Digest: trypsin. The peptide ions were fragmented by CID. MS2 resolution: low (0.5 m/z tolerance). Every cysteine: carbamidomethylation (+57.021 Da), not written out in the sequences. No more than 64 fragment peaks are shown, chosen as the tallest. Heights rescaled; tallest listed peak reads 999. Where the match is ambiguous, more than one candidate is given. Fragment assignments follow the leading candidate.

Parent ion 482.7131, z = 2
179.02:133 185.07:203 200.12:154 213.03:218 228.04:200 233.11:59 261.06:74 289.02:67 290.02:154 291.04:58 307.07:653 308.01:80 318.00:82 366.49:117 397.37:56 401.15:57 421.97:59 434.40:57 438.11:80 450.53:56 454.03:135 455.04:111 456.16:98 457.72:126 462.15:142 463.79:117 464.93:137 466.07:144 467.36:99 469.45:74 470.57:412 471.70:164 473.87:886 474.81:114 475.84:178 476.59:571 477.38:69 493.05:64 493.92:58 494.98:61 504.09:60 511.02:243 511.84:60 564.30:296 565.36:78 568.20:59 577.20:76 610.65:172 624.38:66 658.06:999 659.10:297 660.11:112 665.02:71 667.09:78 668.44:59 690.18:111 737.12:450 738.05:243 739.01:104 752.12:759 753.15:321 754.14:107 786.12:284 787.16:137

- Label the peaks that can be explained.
  y1 = 179.02, a2 = 200.12, b2 = 228.04, y2-18 = 289.02, y2-17 = 290.02, y2 = 307.07, y3 or b4 = 454.03, precursor-18^2+ = 473.87, y4 or b5 = 511.02, b6 = 658.06, b6 isotope = 659.10, y6 = 737.12, y6 isotope = 738.05, b7 = 786.12, b7 isotope = 787.16

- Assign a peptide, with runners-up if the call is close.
  NIPEGFQC - firm, 98%